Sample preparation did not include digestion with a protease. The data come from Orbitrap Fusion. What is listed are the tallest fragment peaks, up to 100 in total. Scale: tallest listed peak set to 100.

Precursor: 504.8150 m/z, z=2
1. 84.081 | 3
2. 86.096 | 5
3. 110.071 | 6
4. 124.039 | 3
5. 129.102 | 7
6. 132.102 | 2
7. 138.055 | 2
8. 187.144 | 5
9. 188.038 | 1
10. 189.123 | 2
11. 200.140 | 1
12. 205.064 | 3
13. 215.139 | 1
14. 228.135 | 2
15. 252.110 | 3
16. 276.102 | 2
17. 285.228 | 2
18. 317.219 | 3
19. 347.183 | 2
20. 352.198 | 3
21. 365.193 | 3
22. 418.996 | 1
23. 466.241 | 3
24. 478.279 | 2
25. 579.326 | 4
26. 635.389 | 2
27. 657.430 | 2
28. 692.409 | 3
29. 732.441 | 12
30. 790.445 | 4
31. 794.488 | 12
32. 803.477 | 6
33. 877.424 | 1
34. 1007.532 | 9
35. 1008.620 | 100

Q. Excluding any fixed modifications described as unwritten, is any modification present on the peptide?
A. Modifications to report: none.

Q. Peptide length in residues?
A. Residues: 9.

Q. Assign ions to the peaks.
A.
m/z 132.102: y(1)
m/z 189.123: y(2)
m/z 317.219: y(3)
m/z 657.430: y(6)
m/z 794.488: y(7)
m/z 215.139: b(2)
m/z 352.198: b(3)
m/z 466.241: b(4)
m/z 579.326: b(5)
m/z 692.409: b(6)
m/z 803.477: b(7)-NH3
m/z 187.144: a(2)
m/z 1008.620: p
m/z 365.193: LHN internal
m/z 478.279: LHNI internal
m/z 84.081: immonium K-NH3
m/z 86.096: immonium L/I
m/z 110.071: immonium H

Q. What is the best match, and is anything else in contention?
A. TLHNIIKGL (99%)

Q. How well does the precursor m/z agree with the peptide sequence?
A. Compared with the calculated m/z (504.8137), the error amounts to +2.7 ppm.

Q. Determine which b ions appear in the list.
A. b2, b3, b4, b5 and b6.